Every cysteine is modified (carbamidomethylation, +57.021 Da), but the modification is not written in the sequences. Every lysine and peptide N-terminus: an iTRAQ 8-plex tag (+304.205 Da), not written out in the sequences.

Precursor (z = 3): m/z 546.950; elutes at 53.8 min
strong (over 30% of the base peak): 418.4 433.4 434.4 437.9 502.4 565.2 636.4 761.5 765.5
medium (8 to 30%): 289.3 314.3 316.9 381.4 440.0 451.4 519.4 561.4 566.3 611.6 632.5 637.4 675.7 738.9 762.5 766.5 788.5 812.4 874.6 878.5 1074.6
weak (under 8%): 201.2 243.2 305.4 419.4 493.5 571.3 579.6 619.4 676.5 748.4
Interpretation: QQAELEAFENR
Estimated confidence: 0.99
Next best: -
Mods: only the fixed ones | Monoisotopic mass: 1637.8316 Da | Intensity explained: 81% | Cleavages seen: 9 of 10 | Measured neutral mass: 1637.828 Da | Residues whose order the peaks leave open: N10-R11
Labelled peaks:
289.3: y2 +NR
418.4: y3 +E
565.2: y4 +F
636.4: y5 +A
765.5: y6 +E
878.5: y7 +L
440.0: y7 2+
433.4: b1 +Q
561.4: b2 +Q
632.5: b3 +A
316.9: b3 2+
761.5: b4 +E
381.4: b4 2+
874.6: b5 +L
437.9: b5 2+
502.4: b6 2+ +E
1074.6: b7 +A
611.6: b8 2+ +F
619.4: y5-NH3
748.4: y6-NH3
493.5: b6-H2O 2+
419.4: y3 13C
566.3: y4 13C
637.4: y5 13C
762.5: b4 13C
766.5: y6 13C

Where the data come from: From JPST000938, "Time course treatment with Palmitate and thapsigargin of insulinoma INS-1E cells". Species: Rattus rattus. Digestion was done with trypsin. These are CID spectra acquired on LTQ Orbitrap Velos. Expect fragment mass errors of up to 0.5 m/z.